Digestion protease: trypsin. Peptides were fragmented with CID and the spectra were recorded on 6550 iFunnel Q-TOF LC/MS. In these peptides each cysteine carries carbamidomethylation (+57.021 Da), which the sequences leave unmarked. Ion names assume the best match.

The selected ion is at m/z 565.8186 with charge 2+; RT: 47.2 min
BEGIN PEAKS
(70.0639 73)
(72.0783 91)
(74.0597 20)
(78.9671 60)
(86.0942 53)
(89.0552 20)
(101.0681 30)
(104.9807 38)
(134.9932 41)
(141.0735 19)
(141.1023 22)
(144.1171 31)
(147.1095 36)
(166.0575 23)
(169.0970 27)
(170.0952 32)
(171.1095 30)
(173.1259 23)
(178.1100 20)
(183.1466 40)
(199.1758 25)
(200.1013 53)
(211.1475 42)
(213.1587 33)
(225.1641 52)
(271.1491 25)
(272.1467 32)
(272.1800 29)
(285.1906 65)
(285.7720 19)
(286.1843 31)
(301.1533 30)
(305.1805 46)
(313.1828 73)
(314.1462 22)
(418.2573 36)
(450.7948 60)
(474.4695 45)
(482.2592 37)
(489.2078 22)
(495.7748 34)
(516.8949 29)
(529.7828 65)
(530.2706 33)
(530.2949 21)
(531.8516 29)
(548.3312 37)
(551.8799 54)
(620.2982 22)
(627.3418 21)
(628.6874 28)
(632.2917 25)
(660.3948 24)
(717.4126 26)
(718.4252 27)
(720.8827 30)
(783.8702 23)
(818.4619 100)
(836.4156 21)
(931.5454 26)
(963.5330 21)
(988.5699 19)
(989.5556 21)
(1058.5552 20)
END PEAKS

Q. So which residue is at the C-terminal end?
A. Residue: lysine (K).

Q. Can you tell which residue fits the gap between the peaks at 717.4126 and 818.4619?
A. Here the gap is 101.0493, a match for threonine (T) with its residue mass of 101.0477.

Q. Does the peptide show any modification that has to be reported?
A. None to report.

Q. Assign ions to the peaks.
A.
y8 818.4619
b4 313.1828
a4 285.1906
L/I immonium 86.0942
b3 200.1013
y3 305.1805
y9 931.5454
y7 717.4126
y6 660.3948
T immonium 74.0597
y10 988.5699

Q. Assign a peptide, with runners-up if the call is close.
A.
- AAGITGIEIGTK (confidence 0.90)

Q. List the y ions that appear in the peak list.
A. y3, y6, y7, y8, y9 and y10.

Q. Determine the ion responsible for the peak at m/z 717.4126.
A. It is y7 at m/z 717.4126: the last 7 residues (GIEIGTK), charge 1+.